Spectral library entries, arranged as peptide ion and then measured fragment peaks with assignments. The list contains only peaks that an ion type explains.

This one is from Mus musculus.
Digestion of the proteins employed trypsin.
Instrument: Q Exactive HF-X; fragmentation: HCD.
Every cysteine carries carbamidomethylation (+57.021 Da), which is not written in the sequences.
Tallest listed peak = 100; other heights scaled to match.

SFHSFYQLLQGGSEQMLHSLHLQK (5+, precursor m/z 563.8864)
101.071 : 59 (immonium Q)
102.055 : 14 (immonium E)
110.072 : 33 (immonium H)
120.081 : 39 (immonium F)
129.103 : 24 (y(1)-H2O)
130.087 : 13 (y(1)-NH3)
136.076 : 86 (immonium Y)
147.114 : 22 (y(1))
199.181 : 39 (internal LL-CO)
207.114 : 10 (a(2))
227.176 : 11 (internal LL)
242.151 : 40 (internal QL)
257.161 : 11 (y(2)-H2O)
258.145 : 15 (y(2)-NH3)
275.172 : 19 (y(2))
372.169 : 19 (b(3))
385.170 : 12 (b(6)²⁺)
388.257 : 23 (y(3))
431.747 : 35 (y(7)²⁺)
440.687 : 21 (b(7)-NH3²⁺)
441.183 : 21 (b(4)-H2O)
459.195 : 10 (b(4))
484.254 : 24 (y(12)³⁺)
488.291 : 23 (y(8)²⁺)
505.741 : 22 (b(8)²⁺)
522.273 : 10 (y(14)³⁺)
525.318 : 20 (y(4))
553.279 : 27 (b(9)-H2O²⁺)
553.813 : 41 (y(9)²⁺)
588.257 : 20 (b(5)-H2O)
602.649 : 10 (y(16)³⁺)
606.265 : 23 (b(5))
608.835 : 25 (y(10)-H2O²⁺)
609.327 : 40 (y(10)-NH3²⁺)
617.841 : 37 (y(10)²⁺)
673.356 : 24 (y(11)-H2O²⁺)
682.358 : 28 (y(11)²⁺)
725.432 : 33 (y(6))
725.875 : 27 (y(12)²⁺)
751.317 : 13 (b(6)-H2O)
754.385 : 18 (y(13)²⁺)
769.334 : 42 (b(6))
773.891 : 10 (y(14)-H2O²⁺)
774.388 : 16 (y(14)-NH3²⁺)
782.898 : 100 (y(14)²⁺)
838.418 : 62 (y(15)-NH3²⁺)
846.927 : 17 (y(15)²⁺)
862.488 : 23 (y(7))
879.384 : 9 (b(7)-H2O)
897.388 : 97 (b(7))
992.454 : 9 (b(8)-H2O)
993.454 : 17 (b(8)-NH3)
1010.470 : 70 (b(8))
1106.595 : 10 (y(9))
Reliability: almost certain

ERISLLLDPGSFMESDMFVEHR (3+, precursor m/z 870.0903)
104.053 : 16 (immonium M)
110.072 : 10 (immonium H)
120.081 : 51 (immonium F)
155.082 : 4 (internal PG)
175.120 : 17 (y(1))
199.182 : 5 (internal LL-CO)
201.124 : 7 (internal IS)
227.175 : 6 (internal LL)
229.119 : 8 (internal LD)
261.091 : 3 (internal ME)
312.178 : 20 (y(2))
389.181 : 5 (internal PGSF)
409.706 : 5 (y(6)²⁺)
441.219 : 17 (y(3))
510.734 : 5 (y(8)²⁺)
540.286 : 10 (y(4))
582.324 : 10 (b(5)-NH3)
599.351 : 10 (b(5))
640.775 : 7 (y(10)²⁺)
655.863 : 7 (b(12)-H2O²⁺)
687.360 : 19 (y(5))
712.447 : 17 (b(6))
714.298 : 6 (y(11)²⁺)
757.830 : 5 (y(12)²⁺)
818.407 : 23 (y(6))
825.529 : 22 (b(7))
834.865 : 31 (y(14)²⁺)
933.431 : 16 (y(7))
940.548 : 100 (b(8))
1020.461 : 40 (y(8))
1094.620 : 8 (b(10))
1149.501 : 31 (y(9))
1163.633 : 13 (b(11)-H2O)
1181.645 : 11 (b(11))
1280.547 : 22 (y(10))
1427.601 : 12 (y(11))
Reliability: almost certain